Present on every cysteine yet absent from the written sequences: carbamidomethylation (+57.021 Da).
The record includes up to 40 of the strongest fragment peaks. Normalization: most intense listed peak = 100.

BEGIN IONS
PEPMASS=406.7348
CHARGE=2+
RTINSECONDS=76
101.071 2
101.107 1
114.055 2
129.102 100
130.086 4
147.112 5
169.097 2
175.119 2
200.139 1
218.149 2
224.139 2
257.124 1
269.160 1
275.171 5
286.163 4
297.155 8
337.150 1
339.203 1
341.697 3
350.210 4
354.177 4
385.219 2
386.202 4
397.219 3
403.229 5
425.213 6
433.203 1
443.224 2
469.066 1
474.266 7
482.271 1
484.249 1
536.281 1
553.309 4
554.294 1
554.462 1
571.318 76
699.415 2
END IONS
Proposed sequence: (ac)-AKPAQGAK
How sure: 99%
Formula: C35H61N11O11; Calculated monoisotopic mass: 811.4552 Da; Error: -0.2 ppm; Protein: Annexin A6 (ANXA6, P08133); Position in protein: 2-9; Neutral mass: 811.455 Da; Order not shown by the fragments: none
Peak identities: 101.071 Imm-Q; 101.107 Imm-K; 114.055 b1; 129.102 y1-18; 130.086 y1-17; 147.112 y1; 169.097 int PA; 200.139 y2-18; 218.149 y2; 224.139 b2-18; 257.124 int AQG; 275.171 y3; 286.163 y6(2+); 297.155 int PAQ; 339.203 b3; 341.697 y7-17(2+); 350.210 y7(2+); 354.177 int PAQG; 385.219 y4-18; 386.202 y4-17; 403.229 y4; 425.213 int PAQGA; 474.266 y5; 554.294 y6-17; 571.318 y6; 699.415 y7

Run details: Organism(s): Homo sapiens. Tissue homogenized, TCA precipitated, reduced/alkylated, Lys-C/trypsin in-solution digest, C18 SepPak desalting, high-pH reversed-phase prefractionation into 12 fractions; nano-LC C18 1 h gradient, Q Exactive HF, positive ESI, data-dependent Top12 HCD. Experimental condition: material: right atrium biopsy; clinical group: mitral valve regurgitation; fraction: 2. Protease for the digest: trypsin. How were the ions fragmented? By HCD.